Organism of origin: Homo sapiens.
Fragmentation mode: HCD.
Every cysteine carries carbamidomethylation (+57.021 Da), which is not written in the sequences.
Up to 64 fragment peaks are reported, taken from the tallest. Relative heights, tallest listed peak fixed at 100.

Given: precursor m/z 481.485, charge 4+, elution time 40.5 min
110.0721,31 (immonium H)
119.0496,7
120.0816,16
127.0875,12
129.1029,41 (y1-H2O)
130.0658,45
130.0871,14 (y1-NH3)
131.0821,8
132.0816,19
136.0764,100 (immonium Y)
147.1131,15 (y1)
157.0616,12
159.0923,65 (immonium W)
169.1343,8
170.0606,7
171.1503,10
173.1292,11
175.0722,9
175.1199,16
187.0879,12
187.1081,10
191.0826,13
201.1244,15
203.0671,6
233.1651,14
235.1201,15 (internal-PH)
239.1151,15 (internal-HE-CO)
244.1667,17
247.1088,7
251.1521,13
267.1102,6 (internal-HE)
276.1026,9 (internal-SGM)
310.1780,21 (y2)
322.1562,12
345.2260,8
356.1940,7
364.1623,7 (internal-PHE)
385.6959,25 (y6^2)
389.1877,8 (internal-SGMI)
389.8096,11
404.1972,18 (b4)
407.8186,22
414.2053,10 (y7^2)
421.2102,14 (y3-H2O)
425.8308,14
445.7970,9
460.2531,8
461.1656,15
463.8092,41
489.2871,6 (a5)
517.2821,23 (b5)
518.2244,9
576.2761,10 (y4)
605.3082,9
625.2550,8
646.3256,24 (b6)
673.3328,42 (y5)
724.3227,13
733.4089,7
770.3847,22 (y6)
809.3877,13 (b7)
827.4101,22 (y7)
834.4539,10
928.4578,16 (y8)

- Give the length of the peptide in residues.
  Residues: 16.

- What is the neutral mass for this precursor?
  It comes to 1921.911 Da, via (m/z − 1.00728) × 4.

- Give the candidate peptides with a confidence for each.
  KSGMIEYWTGPPHEYK 99%

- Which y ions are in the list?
  y1, y2, y4, y5, y6, y7 and y8.

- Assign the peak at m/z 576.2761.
  m/z 576.2761 is identified as y4, representing the last 4 residues (HEYK), charge 1+.